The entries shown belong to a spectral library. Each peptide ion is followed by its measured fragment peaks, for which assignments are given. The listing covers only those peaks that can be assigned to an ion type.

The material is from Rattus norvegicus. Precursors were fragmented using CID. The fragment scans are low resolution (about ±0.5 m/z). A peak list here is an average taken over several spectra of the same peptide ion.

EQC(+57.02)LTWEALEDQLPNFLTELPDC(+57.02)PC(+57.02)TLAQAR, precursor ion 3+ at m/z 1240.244
	645.00[222] "y11^2"
	701.50[235] "y12^2"
	872.80[32] "y15^2"
	916.50[136] "y8"
	917.50[41] "y8+i"
	947.30[37] "b7"
	1052.20[999] "y18^2"
	1076.50[66] "y9"
	1108.80[253] "y19^2"
	1131.40[66] "b9"
	1172.70[55] "y20^2"
	1173.40[31] "y10-H2O"
	1207.20[81] "b20-H2O^2"
	1216.20[175] "b20^2"
	1260.40[28] "b10"
	1288.60[492] "y11"
	1289.60[199] "y11+i"
	1295.00[105] "y22^2"
	1351.30[66] "y23^2"
	1386.80[58] "y24^2"
	1401.60[84] "y12"
	1402.60[52] "y12+i"
	1503.50[118] "b12"
	1504.50[59] "b12+i"
	1544.10[37] "y26^2"
	1616.60[500] "b13"
	1617.60[254] "b13+i"
	1631.80[26] "y14"
	1773.00[60] "b30^2"
Match probability: 99%

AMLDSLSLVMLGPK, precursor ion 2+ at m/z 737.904
	301.20[621] "y3"
	414.30[392] "y4"
	518.30[129] "b5"
	545.50[999] "y5"
	613.20[160] "b6-H2O"
	631.30[436] "b6"
	632.20[127] "b6+i"
	637.10[189] "y12^2"
	644.40[824] "y6"
	645.50[355] "y6+i"
	700.50[77] "b7-H2O"
	757.40[307] "y7"
	758.60[126] "y7+i"
	814.50[77] "b8-NH3"
	831.30[218] "b8"
	832.30[87] "b8+i"
	844.50[844] "y8"
	845.50[405] "y8+i"
	912.50[216] "b9-H2O"
	913.50[83] "b9-H2O+i"
	930.40[378] "b9"
	931.40[217] "b9+i"
	957.60[155] "y9"
	1043.50[128] "b10-H2O"
	1044.50[240] "y10 or b10-NH3"
	1061.60[149] "b10"
	1156.60[222] "b11-H2O"
	1157.60[157] "b11-H2O+i"
	1159.50[155] "y11"
	1160.60[136] "y11+i"
	1174.60[352] "b11"
	1175.60[318] "b11+i"
	1231.60[208] "b12"
	1232.50[131] "b12+i"
	1272.60[102] "y12"
Match probability: 99%

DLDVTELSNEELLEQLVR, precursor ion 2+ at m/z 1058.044
	515.40[617] "y4"
	516.30[143] "y4+i"
	644.40[999] "y5"
	645.40[254] "y5+i"
	757.50[527] "y6"
	758.40[198] "y6+i"
	786.20[263] "b7"
	870.50[251] "y7"
	873.20[170] "b8"
	999.50[331] "y8"
	1049.20[428] "parent-H2O^2"
	1116.40[229] "b10"
	1128.60[154] "y9"
	1129.60[132] "y9+i"
	1242.50[192] "y10"
	1243.50[152] "y10+i"
	1245.50[220] "b11"
	1246.30[159] "b11+i"
	1329.60[463] "y11"
	1330.70[258] "y11+i"
	1358.40[378] "b12"
	1359.30[215] "b12+i"
	1442.70[225] "y12"
	1453.40[142] "b13-H2O"
	1471.50[742] "b13"
	1472.40[330] "b13+i"
	1583.50[154] "b14-NH3"
	1600.50[639] "b14"
	1601.50[407] "b14+i"
	1728.50[242] "b15"
	1729.50[165] "b15+i"
	1841.60[371] "b16"
	1842.50[294] "b16+i"
	1940.70[716] "b17"
	1941.70[670] "b17+i"
Match probability: 99%

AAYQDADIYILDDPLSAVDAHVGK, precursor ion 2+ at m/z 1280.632
	511.40[105] "y5"
	735.30[85] "b7"
	848.30[167] "b8"
	883.40[118] "y9"
	1006.60[77] "y19^2"
	1011.40[195] "b9"
	1012.30[126] "b9+i"
	1075.50[97] "y11-H2O"
	1093.50[999] "y11"
	1094.50[551] "y11+i"
	1106.30[80] "b10-H2O"
	1124.30[242] "b10"
	1125.30[165] "b10+i"
	1190.60[78] "y12-H2O"
	1208.40[540] "y12"
	1209.50[404] "y12+i"
	1237.50[230] "b11"
	1238.50[149] "b11+i"
	1244.90[97] "y23^2"
	1323.60[256] "y13"
	1324.60[166] "y13+i"
	1352.40[126] "b12"
	1353.50[100] "b12+i"
	1436.60[467] "y14"
	1437.60[350] "y14+i"
	1549.70[271] "y15"
	1550.80[189] "y15+i"
	1712.70[308] "y16"
	1713.80[258] "y16+i"
	1825.80[145] "y17"
	1826.80[157] "y17+i"
Match probability: 99%